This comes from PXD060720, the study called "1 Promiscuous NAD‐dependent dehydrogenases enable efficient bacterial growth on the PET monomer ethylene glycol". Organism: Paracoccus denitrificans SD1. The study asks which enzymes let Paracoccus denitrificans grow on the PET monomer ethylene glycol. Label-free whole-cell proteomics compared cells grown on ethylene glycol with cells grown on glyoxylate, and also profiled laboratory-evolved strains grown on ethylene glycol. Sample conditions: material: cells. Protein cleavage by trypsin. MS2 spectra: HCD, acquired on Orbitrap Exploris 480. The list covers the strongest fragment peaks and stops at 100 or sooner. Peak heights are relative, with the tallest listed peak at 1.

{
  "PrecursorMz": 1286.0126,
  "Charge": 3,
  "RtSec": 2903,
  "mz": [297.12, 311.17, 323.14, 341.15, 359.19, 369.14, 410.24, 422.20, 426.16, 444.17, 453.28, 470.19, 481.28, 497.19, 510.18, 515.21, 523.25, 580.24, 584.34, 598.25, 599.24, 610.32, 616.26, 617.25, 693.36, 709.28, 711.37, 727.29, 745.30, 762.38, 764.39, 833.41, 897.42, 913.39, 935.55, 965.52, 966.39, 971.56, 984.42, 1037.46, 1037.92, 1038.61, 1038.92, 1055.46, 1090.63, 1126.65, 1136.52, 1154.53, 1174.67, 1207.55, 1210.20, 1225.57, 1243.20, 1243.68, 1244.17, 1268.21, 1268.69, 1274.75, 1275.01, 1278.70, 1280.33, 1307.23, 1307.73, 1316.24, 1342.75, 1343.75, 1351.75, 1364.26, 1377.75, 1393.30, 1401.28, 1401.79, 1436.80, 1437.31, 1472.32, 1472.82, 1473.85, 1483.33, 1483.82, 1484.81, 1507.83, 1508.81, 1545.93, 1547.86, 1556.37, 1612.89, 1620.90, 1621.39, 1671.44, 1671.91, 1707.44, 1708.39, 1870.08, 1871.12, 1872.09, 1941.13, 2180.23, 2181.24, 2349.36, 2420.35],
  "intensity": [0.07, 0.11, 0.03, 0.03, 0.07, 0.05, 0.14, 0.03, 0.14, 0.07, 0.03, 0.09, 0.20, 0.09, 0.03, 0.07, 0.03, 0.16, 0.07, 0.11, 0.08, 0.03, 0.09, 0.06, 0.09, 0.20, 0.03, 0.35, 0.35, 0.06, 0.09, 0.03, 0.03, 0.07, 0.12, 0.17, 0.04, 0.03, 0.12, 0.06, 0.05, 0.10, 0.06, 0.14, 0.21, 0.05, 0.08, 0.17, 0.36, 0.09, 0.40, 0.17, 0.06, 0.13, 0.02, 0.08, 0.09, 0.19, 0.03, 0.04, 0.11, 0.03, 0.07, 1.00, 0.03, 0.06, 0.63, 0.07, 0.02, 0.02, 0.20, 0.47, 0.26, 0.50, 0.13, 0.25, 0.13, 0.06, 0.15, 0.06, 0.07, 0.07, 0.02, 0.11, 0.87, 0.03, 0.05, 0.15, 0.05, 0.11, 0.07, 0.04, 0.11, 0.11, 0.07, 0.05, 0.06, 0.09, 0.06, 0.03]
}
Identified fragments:
mz,ion
297.12,b3-H2O
311.17,int PAAA
359.19,y3
410.24,int PAAAV
426.16,b4-H2O
444.17,b4
481.28,int PAAAVA
497.19,b5-H2O
515.21,b5
584.34,y5
598.25,b6-H2O
616.26,b6
727.29,b7-H2O
745.30,b7
913.39,b9
935.55,y17^2
984.42,b10
1037.46,b11-H2O
1055.46,b11
1090.63,y21^2
1136.52,b12-H2O
1154.53,b12
1174.67,y23^2
1207.55,b13-H2O
1210.20,y24^2
1225.57,b13
1274.75,y11
1280.33,precursor-NH3^3
1307.23,y26-H2O^2
1307.73,y26-NH3^2
1316.24,y26^2
1342.75,y27-H2O^2
1351.75,y27^2
1401.28,y28^2
1401.79,y28^2 M+1
1436.80,y29^2
1437.31,y29^2 M+1
1472.32,y30^2
1472.82,y30^2 M+1
1507.83,y31^2
1547.86,y32-NH3^2
1556.37,y32^2
1620.90,y33^2
1621.39,y33^2 M+1
1870.08,y17
1941.13,y18
2180.23,y21
2181.24,y21 M+1
Possible identities: {"EQGEATEPAAAVAPDAPAPAAAPVEAAKPQRPVLPKPDK": 0.90}
PTMs: none
Theoretical neutral mass: 3855.0167 Da
Precursor error: -0.2 ppm
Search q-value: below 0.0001
Source protein: Colicin import membrane protein (Pden_0808, A1B076)
Protein positions: 74-112
Species: Paracoccus denitrificans